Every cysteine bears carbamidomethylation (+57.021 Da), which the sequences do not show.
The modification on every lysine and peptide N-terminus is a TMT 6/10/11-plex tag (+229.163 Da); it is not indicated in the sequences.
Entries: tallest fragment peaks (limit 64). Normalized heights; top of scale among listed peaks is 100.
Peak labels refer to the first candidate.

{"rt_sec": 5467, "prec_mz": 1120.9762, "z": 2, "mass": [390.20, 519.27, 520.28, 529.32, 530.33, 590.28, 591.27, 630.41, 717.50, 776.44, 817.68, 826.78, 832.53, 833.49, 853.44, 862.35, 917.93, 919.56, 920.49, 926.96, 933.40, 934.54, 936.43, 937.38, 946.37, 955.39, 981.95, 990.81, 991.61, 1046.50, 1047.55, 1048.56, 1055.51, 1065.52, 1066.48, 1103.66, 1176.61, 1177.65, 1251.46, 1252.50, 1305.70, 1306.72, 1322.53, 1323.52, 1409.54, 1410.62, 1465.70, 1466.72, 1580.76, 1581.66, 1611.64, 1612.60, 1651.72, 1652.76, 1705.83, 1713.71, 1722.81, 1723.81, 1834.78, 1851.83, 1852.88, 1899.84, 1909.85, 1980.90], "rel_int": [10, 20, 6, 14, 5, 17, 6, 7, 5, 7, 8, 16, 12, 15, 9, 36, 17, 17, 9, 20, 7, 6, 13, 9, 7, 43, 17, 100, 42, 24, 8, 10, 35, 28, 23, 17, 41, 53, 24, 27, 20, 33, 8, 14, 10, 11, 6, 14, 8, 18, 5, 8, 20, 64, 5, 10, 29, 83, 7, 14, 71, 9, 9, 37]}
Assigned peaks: 1176.61 b9+ | 1722.81 b14+ | 1065.52 y10+ | 1251.46 y12+ | 1066.48 y10+ 13C | 1651.72 b13+ | 1305.70 b10+ | 519.27 y5+ | 919.56 b6+ | 590.28 y6+ | 1851.83 b15+ | 529.32 b2+ | 936.43 y9+ | 832.53 b5+ | 1410.62 y14+ 13C | 1409.54 y14+ | 390.20 y4+ | 937.38 y9+ 13C | 920.49 b6+ 13C | 1580.76 b12+ | 1047.55 b8+ | 1322.53 y13+ | 630.41 b3+ | 1834.78 b15-NH3+ | 776.44 y8+ | 520.28 y5+ 13C | 1465.70 b11+ | 591.27 y6+ 13C | 717.50 b4+ | 1705.83 b14-NH3+ | 1611.64 y16+ | 530.33 b2+ 13C
Rank 1: LWTSDSAGEECDAAEGAEN - firm
Molecular formula: C88[13C]4H138N23[15N]O39S; Error: +0.0 ppm; Bond coverage: 14 of 18; From protein: 14-3-3 protein theta (YWHAQ, P27348); Protein positions: 227-245; Cleavage: one end was not made by the enzyme; Stretches of unproven order: L1-W2, G16-N19

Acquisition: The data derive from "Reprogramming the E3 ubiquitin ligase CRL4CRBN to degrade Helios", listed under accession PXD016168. Species sampled: Homo sapiens. The sample: run type: fraction series; strain: Jurkat; material: cells; health: T-cell acute lymphoblastic leukemia cell line; time: 4 hours; tmt channels: vehicle (DMSO) x3, ALV1 1 µM, ALV2 1 µM; fraction: 14. The sample was digested using trypsin. Fragment spectra were generated by CID and measured on Orbitrap Fusion Lumos. The fragment scans are low resolution (about ±0.5 m/z).